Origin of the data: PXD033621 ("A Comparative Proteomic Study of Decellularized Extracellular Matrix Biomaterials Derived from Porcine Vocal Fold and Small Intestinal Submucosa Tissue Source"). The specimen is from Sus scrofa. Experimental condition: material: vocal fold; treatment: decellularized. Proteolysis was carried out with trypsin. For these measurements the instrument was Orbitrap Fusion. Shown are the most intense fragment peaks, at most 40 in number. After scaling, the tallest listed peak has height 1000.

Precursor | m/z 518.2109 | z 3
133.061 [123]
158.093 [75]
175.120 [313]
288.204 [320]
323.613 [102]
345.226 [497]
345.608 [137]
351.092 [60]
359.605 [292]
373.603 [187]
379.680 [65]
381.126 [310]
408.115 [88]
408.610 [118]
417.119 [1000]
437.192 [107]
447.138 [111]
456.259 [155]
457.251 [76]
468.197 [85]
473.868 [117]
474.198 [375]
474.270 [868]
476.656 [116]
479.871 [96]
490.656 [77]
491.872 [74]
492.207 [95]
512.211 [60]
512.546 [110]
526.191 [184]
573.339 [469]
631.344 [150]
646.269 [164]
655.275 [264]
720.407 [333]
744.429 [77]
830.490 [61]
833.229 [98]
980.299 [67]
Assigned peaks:
158.093 y1-NH3
175.120 y1
288.204 y2
345.226 y3
456.259 y4-H2O
474.270 y4
479.871 y12+++
512.211 precursor-H2O+++
512.546 precursor-H2O+++ M+1
573.339 y5
646.269 y11-H2O++
655.275 y11++
720.407 y6
833.229 b7
980.299 b8
Candidate sequences:
  DQGSYEDFVEGLR with a calcium ion in place of two protons (+37.947 Da); the site is not settled: 90%
Neutral mass: 1551.611 Da